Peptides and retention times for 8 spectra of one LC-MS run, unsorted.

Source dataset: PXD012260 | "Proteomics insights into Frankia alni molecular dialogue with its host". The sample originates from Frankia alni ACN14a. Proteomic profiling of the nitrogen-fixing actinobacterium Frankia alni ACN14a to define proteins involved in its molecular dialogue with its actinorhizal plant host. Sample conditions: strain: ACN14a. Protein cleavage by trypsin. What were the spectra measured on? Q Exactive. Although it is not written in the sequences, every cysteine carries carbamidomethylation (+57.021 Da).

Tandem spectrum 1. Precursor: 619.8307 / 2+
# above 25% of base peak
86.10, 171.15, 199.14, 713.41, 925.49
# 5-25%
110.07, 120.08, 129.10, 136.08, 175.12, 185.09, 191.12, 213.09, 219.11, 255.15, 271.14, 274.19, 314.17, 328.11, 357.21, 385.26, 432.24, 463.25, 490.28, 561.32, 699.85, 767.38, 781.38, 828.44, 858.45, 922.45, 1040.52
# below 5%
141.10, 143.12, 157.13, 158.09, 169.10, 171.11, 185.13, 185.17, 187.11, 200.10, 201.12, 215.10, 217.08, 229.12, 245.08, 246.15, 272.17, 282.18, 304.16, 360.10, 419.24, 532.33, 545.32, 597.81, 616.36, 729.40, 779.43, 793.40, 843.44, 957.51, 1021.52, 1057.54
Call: VVDPDPALWAR (confidence 99%)
What each peak is: Imm-L/I at 86.10; int(PA-CO) at 141.10; int(AL-CO) at 157.13; y1-NH3 at 158.09; int(PA) at 169.10; a2 at 171.15; y1 at 175.12; int(DP-CO) at 185.09; int(AL) at 185.13; int(VD-CO) at 187.11; b2 at 199.14; int(DP) at 213.09; int(VD) at 215.10; y2 at 246.15; int(PAL) at 282.18; b3 at 314.17; int(DPD) at 328.11; y6++ at 357.21; y3 at 432.24; y8++ at 463.25; y4 at 545.32; y5 at 616.36; y6 at 713.41; y7 at 828.44; y8 at 925.49; y9 at 1040.52
RT: 48.1 min

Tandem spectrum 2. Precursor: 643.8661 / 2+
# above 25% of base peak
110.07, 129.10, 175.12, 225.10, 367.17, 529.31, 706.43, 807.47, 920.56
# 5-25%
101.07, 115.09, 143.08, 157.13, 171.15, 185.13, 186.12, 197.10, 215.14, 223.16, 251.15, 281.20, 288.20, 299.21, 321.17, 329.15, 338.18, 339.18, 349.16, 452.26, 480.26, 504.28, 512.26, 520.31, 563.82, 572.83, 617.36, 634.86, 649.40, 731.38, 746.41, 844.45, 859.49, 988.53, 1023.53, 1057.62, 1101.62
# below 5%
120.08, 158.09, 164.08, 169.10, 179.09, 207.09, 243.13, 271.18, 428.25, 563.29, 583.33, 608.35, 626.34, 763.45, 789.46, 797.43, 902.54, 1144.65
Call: AASHLTGTFLLR (confidence 99%)
What each peak is: Imm-H at 110.07; a2 at 115.09; Imm-F at 120.08; b2 at 143.08; y1-NH3 at 158.09; y1 at 175.12; int(SH-CO) at 197.10; int(SH-H2O) at 207.09; int(LT) at 215.14; int(HL-CO) at 223.16; int(SH) at 225.10; int(HL) at 251.15; y2-NH3 at 271.18; y2 at 288.20; int(SHL) at 338.18; a4 at 339.18; b4-H2O at 349.16; b4 at 367.17; a5 at 452.26; b5 at 480.26; y9-H2O++ at 520.31; y9++ at 529.31; b6-H2O at 563.29; y10-H2O++ at 563.82; y10++ at 572.83; y11++ at 608.35; parent-H2O++ at 634.86; y5 at 649.40; y6 at 706.43; y7-H2O at 789.46; y7 at 807.47; y8-H2O at 902.54; y8 at 920.56; y9 at 1057.62; y10 at 1144.65
Another precursor seems to contribute: GKLEIELTVER (2+), giving b2 at 186.12; b3 at 299.21; b4 at 428.25; y4 at 504.28; y5 at 617.36; y6 at 746.41; y7 at 859.49; y8 at 988.53; y9 at 1101.62
RT: 38.9 min

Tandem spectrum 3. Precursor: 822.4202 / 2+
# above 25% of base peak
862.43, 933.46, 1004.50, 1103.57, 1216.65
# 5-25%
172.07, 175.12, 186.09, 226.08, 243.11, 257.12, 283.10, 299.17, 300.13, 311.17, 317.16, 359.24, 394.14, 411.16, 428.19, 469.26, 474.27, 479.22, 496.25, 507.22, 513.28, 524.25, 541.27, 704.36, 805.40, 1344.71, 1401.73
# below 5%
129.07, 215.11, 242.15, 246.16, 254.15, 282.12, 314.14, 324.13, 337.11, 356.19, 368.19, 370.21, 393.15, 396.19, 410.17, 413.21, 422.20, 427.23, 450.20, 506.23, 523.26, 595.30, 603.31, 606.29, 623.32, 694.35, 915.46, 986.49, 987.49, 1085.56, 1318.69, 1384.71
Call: NGAGQIVAAGTTEDLAR (confidence 99%)
What each peak is: int(GA) at 129.07; b2 at 172.07; y1 at 175.12; int(GQ) at 186.09; a3 at 215.11; b3-NH3 at 226.08; int(QI) at 242.15; b3 at 243.11; y2 at 246.16; int(AGQ) at 257.12; b4-H2O at 282.12; b4-NH3 at 283.10; int(GQI) at 299.17; b4 at 300.13; int(GAGQ) at 314.14; y3 at 359.24; int(AGQI) at 370.21; b5-NH3 at 411.16; b5 at 428.19; y4 at 474.27; a6 at 513.28; b6-H2O at 523.26; b6-NH3 at 524.25; b6 at 541.27; y5 at 603.31; b7-NH3 at 623.32; b8-NH3 at 694.35; y6 at 704.36; y7 at 805.40; y8 at 862.43; y9-H2O at 915.46; y9 at 933.46; y10-H2O at 986.49; y10-H2O iso1 at 987.49; y10 at 1004.50; y11-H2O at 1085.56; y11 at 1103.57; y12 at 1216.65; y13 at 1344.71; y14-NH3 at 1384.71; y14 at 1401.73
RT: 36.8 min

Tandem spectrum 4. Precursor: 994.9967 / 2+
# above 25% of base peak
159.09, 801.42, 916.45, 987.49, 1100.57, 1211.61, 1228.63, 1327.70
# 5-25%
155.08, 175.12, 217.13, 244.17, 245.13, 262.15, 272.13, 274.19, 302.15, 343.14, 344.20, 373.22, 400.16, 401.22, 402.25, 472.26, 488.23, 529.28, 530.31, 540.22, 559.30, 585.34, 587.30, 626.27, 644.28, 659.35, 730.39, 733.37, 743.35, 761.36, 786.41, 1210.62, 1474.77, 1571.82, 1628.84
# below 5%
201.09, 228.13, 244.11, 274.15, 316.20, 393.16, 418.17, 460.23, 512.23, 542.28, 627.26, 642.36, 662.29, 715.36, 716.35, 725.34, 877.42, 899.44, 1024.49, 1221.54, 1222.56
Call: SSWGPFVQLADAAEQQVR (confidence 99%)
What each peak is: int(GP) at 155.08; Imm-W at 159.09; y1 at 175.12; int(AE) at 201.09; int(PF-CO) at 217.13; int(VQ) at 228.13; int(WG) at 244.11; int(PF) at 245.13; int(AAE) at 272.13; y2 at 274.19; int(GPF) at 302.15; b3-H2O at 343.14; int(PFV) at 344.20; b4-H2O at 400.16; int(GPFV) at 401.22; y3 at 402.25; b4 at 418.17; int(PFVQ) at 472.26; int(WGPF) at 488.23; y4 at 530.31; y10-NH3++ at 542.28; int(PFVQL) at 585.34; b6-H2O at 644.28; y5 at 659.35; b6 at 662.29; y6 at 730.39; a7 at 733.37; b7-H2O at 743.35; b7 at 761.36; y14++ at 786.41; y7 at 801.42; y8 at 916.45; y9 at 987.49; y10 at 1100.57; y11-H2O at 1210.62; y11-NH3 at 1211.61; y11 at 1228.63; y12 at 1327.70; y13 at 1474.77; y14 at 1571.82; y15 at 1628.84
RT: 58.0 min

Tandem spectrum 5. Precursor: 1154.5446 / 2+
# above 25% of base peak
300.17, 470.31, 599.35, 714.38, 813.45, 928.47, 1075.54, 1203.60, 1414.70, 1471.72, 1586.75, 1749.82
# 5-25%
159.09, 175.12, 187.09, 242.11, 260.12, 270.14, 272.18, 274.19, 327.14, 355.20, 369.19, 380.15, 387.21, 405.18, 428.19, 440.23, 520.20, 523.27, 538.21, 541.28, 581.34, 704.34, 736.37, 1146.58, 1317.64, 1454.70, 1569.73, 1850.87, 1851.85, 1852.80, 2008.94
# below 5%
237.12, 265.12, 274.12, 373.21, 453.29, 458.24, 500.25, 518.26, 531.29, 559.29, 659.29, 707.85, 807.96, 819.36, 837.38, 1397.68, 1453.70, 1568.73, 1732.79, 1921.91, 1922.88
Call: LWSATYDGPNGAFDVDEPVVR (confidence 99%)
What each peak is: Imm-W at 159.09; y1 at 175.12; int(TY-CO) at 237.12; int(SAT-H2O) at 242.11; int(SAT) at 260.12; int(TY) at 265.12; a2 at 272.18; int(WS) at 274.12; y2 at 274.19; b2 at 300.17; b3-H2O at 369.19; int(TYD) at 380.15; b3 at 387.21; b4-H2O at 440.23; y4-NH3 at 453.29; b4 at 458.24; y4 at 470.31; a5 at 531.29; b5-H2O at 541.28; b5 at 559.29; y5-H2O at 581.34; y5 at 599.35; b6-H2O at 704.34; y13++ at 707.85; y6 at 714.38; y14++ at 736.37; y7 at 813.45; b7-H2O at 819.36; b7 at 837.38; y8 at 928.47; y9 at 1075.54; y10 at 1146.58; y11 at 1203.60; y12 at 1317.64; y13-NH3 at 1397.68; y13 at 1414.70; y14-H2O at 1453.70; y14-NH3 at 1454.70; y14 at 1471.72; y15-H2O at 1568.73; y15-NH3 at 1569.73; y15 at 1586.75; y16-NH3 at 1732.79; y16 at 1749.82; y17 at 1850.87; y19 at 2008.94
RT: 54.7 min

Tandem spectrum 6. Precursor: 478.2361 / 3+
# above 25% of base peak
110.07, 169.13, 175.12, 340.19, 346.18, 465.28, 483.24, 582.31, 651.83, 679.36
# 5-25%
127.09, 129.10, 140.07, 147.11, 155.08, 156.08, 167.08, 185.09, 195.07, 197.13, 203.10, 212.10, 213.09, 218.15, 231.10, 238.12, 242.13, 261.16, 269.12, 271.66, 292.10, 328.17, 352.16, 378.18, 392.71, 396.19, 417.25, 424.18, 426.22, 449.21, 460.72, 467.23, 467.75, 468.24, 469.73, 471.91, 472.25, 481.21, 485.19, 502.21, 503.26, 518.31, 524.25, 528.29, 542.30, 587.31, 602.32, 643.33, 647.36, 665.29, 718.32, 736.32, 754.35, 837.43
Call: ETGPGGPSAPVGGGRH (confidence 99%)
What each peak is: Imm-H at 110.07; y1 at 156.08; a2 at 203.10; int(GPG) at 212.10; b2-H2O at 213.09; b2 at 231.10; y5++ at 242.13; int(GPGG) at 269.12; int(GGGR) at 328.17; y7++ at 340.19; int(PGGPS) at 396.19; b5-H2O at 424.18; y4 at 426.22; int(PGGPSA) at 467.23; y10++ at 467.75; b6-H2O at 481.21; y5 at 483.24; y6 at 582.31; y15-H2O++ at 643.33; b8-H2O at 665.29; y7 at 679.36; b9-H2O at 736.32; y9 at 837.43
RT: 15.0 min

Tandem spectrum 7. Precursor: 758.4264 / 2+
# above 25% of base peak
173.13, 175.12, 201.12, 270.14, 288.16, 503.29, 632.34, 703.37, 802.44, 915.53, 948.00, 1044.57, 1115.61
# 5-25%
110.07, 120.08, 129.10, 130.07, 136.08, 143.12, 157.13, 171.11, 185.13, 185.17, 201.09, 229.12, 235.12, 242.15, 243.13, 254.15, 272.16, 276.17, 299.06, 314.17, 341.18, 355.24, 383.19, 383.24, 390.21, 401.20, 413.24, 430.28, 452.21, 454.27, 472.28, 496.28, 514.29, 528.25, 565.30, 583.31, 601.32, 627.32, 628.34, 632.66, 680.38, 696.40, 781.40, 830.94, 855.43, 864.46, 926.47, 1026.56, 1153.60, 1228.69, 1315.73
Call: SLSLAELVAELNTR (confidence 99%)
What each peak is: int(VA-CO) at 143.12; int(LA-CO) at 157.13; int(VA) at 171.11; a2 at 173.13; y1 at 175.12; int(LA) at 185.13; int(AE) at 201.09; b2 at 201.12; int(EL) at 243.13; int(SLA-H2O) at 254.15; b3-H2O at 270.14; int(SLA) at 272.16; y2 at 276.17; b3 at 288.16; int(LAE) at 314.17; y3 at 390.21; int(AELV) at 413.24; b5-H2O at 454.27; b5 at 472.28; y4 at 503.29; b6-H2O at 583.31; b6 at 601.32; y5 at 632.34; b7-H2O at 696.40; y6 at 703.37; y7 at 802.44; y8 at 915.53; y9-H2O at 1026.56; y9 at 1044.57; y10 at 1115.61; y11 at 1228.69; y12 at 1315.73
RT: 59.8 min

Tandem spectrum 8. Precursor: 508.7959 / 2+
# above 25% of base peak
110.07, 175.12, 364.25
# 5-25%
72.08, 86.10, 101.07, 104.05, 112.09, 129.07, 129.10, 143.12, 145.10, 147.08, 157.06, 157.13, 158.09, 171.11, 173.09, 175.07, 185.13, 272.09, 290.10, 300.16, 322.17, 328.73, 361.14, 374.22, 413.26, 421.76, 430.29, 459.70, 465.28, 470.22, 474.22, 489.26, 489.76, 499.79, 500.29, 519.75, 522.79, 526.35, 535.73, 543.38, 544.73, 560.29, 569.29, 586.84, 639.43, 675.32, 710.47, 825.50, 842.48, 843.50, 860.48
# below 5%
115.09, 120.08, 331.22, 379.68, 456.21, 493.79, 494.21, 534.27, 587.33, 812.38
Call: SSDALIVRR (confidence 99%)
What each peak is: Imm-V at 72.08; Imm-L/I at 86.10; Imm-R-NH3 at 112.09; a2 at 147.08; b2-H2O at 157.06; int(AL-CO) at 157.13; y1-NH3 at 158.09; b2 at 175.07; y1 at 175.12; int(AL) at 185.13; b3-H2O at 272.09; b3 at 290.10; int(DAL) at 300.16; y5++ at 328.73; y2 at 331.22; b4 at 361.14; y6++ at 364.25; y3-NH3 at 413.26; y7++ at 421.76; y3 at 430.29; b5-H2O at 456.21; y8++ at 465.28; b5 at 474.22; parent-H2O++ at 499.79; parent-NH3++ at 500.29; y4-NH3 at 526.35; y4 at 543.38; b6-H2O at 569.29; y5-NH3 at 639.43; y6-NH3 at 710.47; y7-NH3 at 825.50; b8 at 842.48
RT: 20.2 min